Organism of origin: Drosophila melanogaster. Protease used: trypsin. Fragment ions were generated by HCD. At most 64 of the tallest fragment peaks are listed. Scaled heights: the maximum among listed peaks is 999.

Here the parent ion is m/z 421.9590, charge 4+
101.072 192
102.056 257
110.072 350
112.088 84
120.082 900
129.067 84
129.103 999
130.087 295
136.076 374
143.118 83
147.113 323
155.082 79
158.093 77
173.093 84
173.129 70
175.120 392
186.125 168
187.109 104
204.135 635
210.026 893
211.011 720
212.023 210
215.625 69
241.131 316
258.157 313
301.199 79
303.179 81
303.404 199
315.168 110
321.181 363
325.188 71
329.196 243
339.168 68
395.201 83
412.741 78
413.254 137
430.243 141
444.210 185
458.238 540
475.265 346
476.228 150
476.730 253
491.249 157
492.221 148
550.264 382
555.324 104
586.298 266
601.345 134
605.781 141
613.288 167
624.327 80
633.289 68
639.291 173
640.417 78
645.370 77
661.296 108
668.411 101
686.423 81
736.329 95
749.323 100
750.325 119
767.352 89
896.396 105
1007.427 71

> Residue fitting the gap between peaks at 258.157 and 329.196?
The gap amounts to 71.039; the matching residue is alanine (A) at residue mass 71.037.

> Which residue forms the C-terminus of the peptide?
Lysine, symbol K.

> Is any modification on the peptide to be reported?
No reportable modification.

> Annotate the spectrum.
y1 (147.11) | y2 (204.14) | y6 (633.29) | y7^2 (395.20) | y8^2 (476.73) | y9^2 (550.26) | b2 (258.16) | b3 (329.20) | b4 (458.24) | b5 (586.30) | y1-H2O (129.10) | y1-NH3 (130.09) | y2-H2O (186.13) | y2-NH3 (187.11) | y3-H2O (315.17) | y4-NH3 (444.21) | y10-NH3^2 (605.78) | b2-NH3 (241.13) | a3 (301.20) | a4 (430.24) | internal-YRGD (492.22) | Imm-Q (101.07) | Imm-E (102.06) | Imm-R-NH3 (112.09) | Imm-F (120.08) | Imm-Y (136.08)

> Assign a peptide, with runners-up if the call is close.
TRAEQFYRGDQEGK
Chance of being right: 0.99
Lower-ranked matches: none

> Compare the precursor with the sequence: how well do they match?
The error is +6.2 ppm, given a calculated m/z of 421.9564.